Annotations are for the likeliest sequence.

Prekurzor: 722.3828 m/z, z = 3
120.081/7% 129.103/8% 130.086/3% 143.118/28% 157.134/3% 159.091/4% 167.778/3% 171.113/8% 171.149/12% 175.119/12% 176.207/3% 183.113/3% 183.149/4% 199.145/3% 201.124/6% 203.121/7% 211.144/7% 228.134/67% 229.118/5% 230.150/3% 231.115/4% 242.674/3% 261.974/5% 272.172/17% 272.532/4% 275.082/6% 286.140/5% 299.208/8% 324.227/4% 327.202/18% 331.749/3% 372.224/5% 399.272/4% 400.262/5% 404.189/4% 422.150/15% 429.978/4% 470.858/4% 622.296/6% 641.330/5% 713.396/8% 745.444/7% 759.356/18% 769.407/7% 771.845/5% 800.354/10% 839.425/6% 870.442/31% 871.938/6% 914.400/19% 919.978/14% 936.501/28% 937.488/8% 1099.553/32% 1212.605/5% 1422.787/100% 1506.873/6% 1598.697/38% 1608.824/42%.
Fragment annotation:
* 175.119 = y1
* 272.172 = y2
* 400.262 = y3
* 936.501 = y8
* 1099.553 = y9
* 1422.787 = y12
* 769.407 = y13++
* 1608.824 = y14
* 870.442 = y15++
* 919.978 = y16++
* 228.134 = b3
* 327.202 = b4
* 299.208 = a4
* 171.149 = internal VV-CO
* 183.149 = internal PL-CO
* 199.145 = internal VV
* 203.121 = internal VM-CO
* 211.144 = internal PL
* 231.115 = internal VM
* 324.227 = internal PLL
What it could be:
1. AGVVVMADPLLYGQSTYKPR	near certain, 99%
Modified residues: none; Elemental formula: C98H157N25O28S; Mass error: -3.9 ppm; Share of listed intensity explained: 59%; Bond coverage: 11 of 19; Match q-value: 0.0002; Organism: Drosophila melanogaster; Precursor neutral mass: 2164.127 Da; Residues whose order the peaks leave open: A1-V3, P9-L11, G13-Y17

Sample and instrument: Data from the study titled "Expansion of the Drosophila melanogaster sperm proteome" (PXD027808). Organism(s): Drosophila melanogaster. The sample: strain: w1118; material: sperm from seminal vesicles; time: 7 days old; medium: cornmeal medium. The protease here was trypsin. Spectra from Q Exactive.